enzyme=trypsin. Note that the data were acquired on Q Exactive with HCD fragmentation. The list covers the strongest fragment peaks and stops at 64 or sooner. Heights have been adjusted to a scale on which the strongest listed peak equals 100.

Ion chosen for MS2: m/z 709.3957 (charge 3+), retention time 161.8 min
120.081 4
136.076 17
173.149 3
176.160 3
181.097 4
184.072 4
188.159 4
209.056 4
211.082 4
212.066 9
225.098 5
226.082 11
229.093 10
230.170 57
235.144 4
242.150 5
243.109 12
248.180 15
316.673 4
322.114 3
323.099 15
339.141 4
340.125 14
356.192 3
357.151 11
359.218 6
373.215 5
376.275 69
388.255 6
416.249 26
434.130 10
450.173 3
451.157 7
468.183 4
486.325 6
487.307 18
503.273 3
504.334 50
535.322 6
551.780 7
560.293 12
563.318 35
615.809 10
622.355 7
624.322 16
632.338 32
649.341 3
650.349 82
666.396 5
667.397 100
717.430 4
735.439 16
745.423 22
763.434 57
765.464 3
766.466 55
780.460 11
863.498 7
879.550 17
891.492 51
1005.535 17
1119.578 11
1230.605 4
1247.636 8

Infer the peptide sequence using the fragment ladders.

The 3+ precursor at m/z 709.3957 corresponds to a neutral mass of 2125.165 Da.

From a start of water plus a proton (19.018), the y ions read from the C-terminal end:
y1 376.275: +357.257 = K(+229.16)
y2 504.334: +128.059 = Q
y3 667.397: +163.063 = Y
y4 766.466: +99.069 = V
y5 879.550: +113.084 = L/I
Whole peptide (MH+) minus the last y ion: 1246.62 = a gap, left open

The b-ion series, read from the N-terminus, with a start of 1.007 (one proton):
b1 416.249: +415.242 = W with the terminal +229.16
b2 563.318: +147.069 = F
b3 650.349: +87.031 = S
b4 763.434: +113.085 = L/I
b5 891.492: +128.058 = Q
b6 1005.535: +114.043 = N
b7 1119.578: +114.043 = N
b8 1247.636: +128.058 = Q

The match is the peptide (tmt)-WFSIQNNQLVYQK(tmt). Its calculated mass is 2125.173 Da. The masses do not tell L from I, so that choice is not read from the ladders.

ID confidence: secure
Ions assigned: y1 at 376.275, y2 at 504.334, y3 at 667.397, y4 at 766.466, y5 at 879.550, b1 at 416.249, b2 at 563.318, b3 at 650.349, b4 at 763.434, b5 at 891.492, b6 at 1005.535, b7 at 1119.578, b8 at 1247.636, y2-H2O at 486.325, y2-NH3 at 487.307, b3-H2O at 632.338, b4-H2O at 745.423, b8-NH3 at 1230.605, a1 at 388.255, a2 at 535.322, a3 at 622.355, a4 at 735.439, a5 at 863.498, internal NN at 229.093, internal IQ at 242.150, internal QN at 243.109, internal IQN at 356.192, internal QNN at 357.151, imm F at 120.081, imm Y at 136.076, tag ion at 230.170